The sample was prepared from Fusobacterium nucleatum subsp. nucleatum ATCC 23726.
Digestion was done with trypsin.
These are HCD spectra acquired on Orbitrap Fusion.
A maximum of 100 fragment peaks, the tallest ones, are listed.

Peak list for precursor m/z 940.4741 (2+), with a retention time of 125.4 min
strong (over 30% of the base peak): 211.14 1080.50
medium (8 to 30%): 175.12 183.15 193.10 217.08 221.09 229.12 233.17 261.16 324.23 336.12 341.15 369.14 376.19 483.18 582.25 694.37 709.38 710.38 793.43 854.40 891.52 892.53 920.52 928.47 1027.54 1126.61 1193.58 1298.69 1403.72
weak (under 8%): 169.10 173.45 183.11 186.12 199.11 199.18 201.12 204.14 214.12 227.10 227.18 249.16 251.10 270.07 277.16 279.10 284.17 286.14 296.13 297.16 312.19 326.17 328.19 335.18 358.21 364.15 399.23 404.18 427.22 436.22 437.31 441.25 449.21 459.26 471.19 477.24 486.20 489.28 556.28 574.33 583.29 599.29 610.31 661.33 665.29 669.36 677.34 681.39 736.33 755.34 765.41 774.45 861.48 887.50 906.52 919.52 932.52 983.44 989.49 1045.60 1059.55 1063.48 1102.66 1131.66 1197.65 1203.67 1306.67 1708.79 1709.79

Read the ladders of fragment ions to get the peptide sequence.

Precursor m/z 940.4741, charge 2+, neutral mass 1878.934 Da.

y series (read from the C-terminus; start 19.018, water plus a proton):
y1 175.12: +156.10 = R
y? 755.34: +580.22 = unidentified residues
y? 854.40: +99.06 = V
y? 983.44: +129.04 = E
y? 1080.50: +97.06 = P
y? 1193.58: +113.08 = L/I
y? 1306.67: +113.09 = L/I
y? 1403.72: +97.05 = P
Remainder from the last y ion to MH+: 476.22 = unidentified residues

We read the b series from the N-terminus, starting from a proton (1.007):
b2 261.16: +260.15 = possibly F + L/I (order not shown)
b3 376.19: +115.03 = D
b4 477.24: +101.05 = T

That gives <260.15>DTPLLPEV<580.22>R; these steps do not settle the rest. L stands for leucine or isoleucine, which have the same mass.

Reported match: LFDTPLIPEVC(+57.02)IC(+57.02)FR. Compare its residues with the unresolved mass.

260.15: LF, 260.152 by calculation
580.22: C(+57.02)IC(+57.02)F, 580.214 by calculation
Its calculated mass is 1878.937 Da, and the precursor gives 1878.934.

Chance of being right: 99%
Peak annotations: 175.12 y1 +R, 755.34 y5, 854.40 y6 +V, 983.44 y7 +E, 1080.50 y8 +P, 1193.58 y9 +I, 1306.67 y10 +L, 1403.72 y11 +P, 261.16 b2 +LF, 376.19 b3 +D, 477.24 b4 +T, 1063.48 y8-17, 556.28 b5-18, 669.36 b6-18, 233.17 a2, 312.19 int(TPL), 324.23 int(PLI), 326.17 int(PEV), 364.15 int(FDT), 427.22 int(DTPL), 486.20 int(PEVC(+57.02)), 599.29 int(PEVC(+57.02)I)